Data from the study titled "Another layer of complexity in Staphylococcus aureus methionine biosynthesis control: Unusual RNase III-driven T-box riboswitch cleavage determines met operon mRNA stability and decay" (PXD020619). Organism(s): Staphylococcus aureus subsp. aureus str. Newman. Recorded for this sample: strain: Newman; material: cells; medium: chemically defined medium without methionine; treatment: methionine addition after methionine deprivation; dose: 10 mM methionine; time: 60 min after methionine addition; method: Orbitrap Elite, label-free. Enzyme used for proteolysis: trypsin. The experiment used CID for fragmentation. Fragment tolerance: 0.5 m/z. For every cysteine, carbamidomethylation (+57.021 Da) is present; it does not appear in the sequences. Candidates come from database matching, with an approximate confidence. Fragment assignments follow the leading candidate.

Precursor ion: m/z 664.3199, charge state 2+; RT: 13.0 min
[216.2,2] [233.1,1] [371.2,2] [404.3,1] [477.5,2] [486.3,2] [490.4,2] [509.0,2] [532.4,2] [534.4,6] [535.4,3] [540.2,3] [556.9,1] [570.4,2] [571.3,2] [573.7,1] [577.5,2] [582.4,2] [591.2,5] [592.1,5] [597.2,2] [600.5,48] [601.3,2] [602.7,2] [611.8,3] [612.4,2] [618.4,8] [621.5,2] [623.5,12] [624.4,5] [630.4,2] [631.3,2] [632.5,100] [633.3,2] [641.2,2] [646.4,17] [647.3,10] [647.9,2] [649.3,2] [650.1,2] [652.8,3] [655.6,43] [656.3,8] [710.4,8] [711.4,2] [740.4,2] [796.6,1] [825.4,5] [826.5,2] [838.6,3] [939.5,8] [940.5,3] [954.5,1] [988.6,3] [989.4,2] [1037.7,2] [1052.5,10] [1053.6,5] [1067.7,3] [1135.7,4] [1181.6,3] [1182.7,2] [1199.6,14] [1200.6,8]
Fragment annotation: 600.5 y10++, 655.6 prec-H2O++, 1199.6 y10, 623.5 y5, 1052.5 y9, 618.4 b5, 939.5 y8, 1200.6 y10 isotope, 710.4 y6, 624.4 y5 isotope, 825.4 y7, 1053.6 b9, 940.5 y8 isotope, 486.3 b4-NH3, 711.4 y6 isotope, 826.5 y7 isotope
Rank 1: KFLNDSNM[Oxidation]SQK - 0.99
Elemental formula: C55H90N16O20S
Calculated monoisotopic mass: 1326.6238 Da
Mass error: +1.1 ppm
Explained intensity: 44%
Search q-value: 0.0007
From protein: Phage cI-like repressor (NWMN_1921, A0A0H3KDZ7)
Protein positions: 15-25
Species: Staphylococcus aureus
Neutral mass: 1326.625 Da